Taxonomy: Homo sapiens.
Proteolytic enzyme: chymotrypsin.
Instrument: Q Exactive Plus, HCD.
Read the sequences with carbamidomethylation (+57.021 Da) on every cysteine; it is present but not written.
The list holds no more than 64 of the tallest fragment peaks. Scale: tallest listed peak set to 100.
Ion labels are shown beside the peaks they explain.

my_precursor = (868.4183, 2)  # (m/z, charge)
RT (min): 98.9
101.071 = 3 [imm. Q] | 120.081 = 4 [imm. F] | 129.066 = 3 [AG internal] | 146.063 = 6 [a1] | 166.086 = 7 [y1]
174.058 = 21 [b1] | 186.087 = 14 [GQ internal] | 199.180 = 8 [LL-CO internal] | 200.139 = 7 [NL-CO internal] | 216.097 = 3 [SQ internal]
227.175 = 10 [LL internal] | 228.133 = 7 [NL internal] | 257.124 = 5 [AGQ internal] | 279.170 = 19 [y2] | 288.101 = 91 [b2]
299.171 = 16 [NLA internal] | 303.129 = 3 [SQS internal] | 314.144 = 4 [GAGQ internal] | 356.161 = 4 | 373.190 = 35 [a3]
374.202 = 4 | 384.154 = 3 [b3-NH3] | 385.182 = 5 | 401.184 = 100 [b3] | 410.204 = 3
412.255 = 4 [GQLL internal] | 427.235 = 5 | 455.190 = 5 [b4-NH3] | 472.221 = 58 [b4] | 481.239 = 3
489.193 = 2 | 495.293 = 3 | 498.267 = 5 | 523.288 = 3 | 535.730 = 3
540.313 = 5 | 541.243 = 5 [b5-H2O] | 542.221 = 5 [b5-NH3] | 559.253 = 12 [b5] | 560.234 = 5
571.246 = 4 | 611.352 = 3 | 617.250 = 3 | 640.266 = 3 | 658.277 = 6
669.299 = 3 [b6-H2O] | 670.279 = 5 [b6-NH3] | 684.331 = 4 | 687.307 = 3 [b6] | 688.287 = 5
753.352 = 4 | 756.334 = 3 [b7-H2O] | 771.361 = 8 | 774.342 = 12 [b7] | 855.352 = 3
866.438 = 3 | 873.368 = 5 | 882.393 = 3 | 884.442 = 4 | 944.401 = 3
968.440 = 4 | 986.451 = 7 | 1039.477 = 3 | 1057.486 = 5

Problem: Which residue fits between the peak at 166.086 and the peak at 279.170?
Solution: A difference of 113.084 is observed; it matches leucine or isoleucine (L/I), residue mass 113.084.

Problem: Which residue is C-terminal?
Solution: That is phenylalanine (F).

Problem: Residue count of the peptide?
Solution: 17 residues.

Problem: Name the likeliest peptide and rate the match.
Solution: [Acetyl]-MNLASQSGEAGAGQLLF [99%]